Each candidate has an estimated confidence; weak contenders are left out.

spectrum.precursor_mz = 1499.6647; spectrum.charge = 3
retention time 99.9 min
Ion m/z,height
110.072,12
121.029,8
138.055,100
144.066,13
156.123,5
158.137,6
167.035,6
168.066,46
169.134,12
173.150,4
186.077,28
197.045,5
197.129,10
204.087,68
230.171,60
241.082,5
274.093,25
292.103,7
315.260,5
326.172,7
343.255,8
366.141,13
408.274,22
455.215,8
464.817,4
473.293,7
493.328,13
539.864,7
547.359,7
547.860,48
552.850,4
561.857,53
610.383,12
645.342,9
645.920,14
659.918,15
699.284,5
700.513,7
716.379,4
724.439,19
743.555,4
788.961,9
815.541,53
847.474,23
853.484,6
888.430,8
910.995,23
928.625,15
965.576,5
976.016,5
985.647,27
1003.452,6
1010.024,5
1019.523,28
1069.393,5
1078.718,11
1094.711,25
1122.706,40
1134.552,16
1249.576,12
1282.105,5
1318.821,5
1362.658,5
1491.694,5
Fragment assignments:
y5	847.474
y7	1019.523
y8	1134.552
y9	1249.576
y10	1362.658
y11	1491.694
b1	343.255
b2	700.513
b3	815.541
b3(2+)	408.274
b4	928.625
b4(2+)	464.817
b5	985.647
b5(2+)	493.328
b6	1122.706
b6(2+)	561.857
b7(2+)	610.383
b8	1318.821
b8(2+)	659.918
b9(2+)	724.439
b10(2+)	788.961
b11(2+)	853.484
b12(2+)	910.995
b6-18(2+)	552.850
b14-98(2+)	1010.024
b19-98(2+)	1282.105
a1	315.260
a6	1094.711
int(PV-28)	169.134
int(PV)	197.129
int(PVE)	326.172
int(PVEE)	455.215
int(K[TMT6plex]D)	473.293
int(DGDK[TMT6plex])	645.342
int(PVEEED)	699.284
int(DK[TMT6plex]DQ)	716.379
immonium H	110.072
tag ion	230.171
Shortlist:
  [TMT6plex]-LK[TMT6plex]DLGHPVEEEDES[Phospho]GDQEDDDDEIDDGDK[TMT6plex]DQDI | 99%
PTMs: a TMT 6/10/11-plex tag on the N-terminus, a TMT 6/10/11-plex tag on K2, phosphorylation on S14 and a TMT 6/10/11-plex tag on K29 | Formula: C173[13C]12H286N42[15N]3O82P | Calculated monoisotopic mass: 4495.9644 Da | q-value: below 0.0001

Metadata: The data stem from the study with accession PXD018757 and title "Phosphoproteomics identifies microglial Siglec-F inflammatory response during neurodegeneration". This one is from Mus musculus. Experimental condition: method: TMT labelled, phosphopeptide enrichment, LC-MS/MS. Digest: trypsin. The technique used to fragment the peptides was HCD.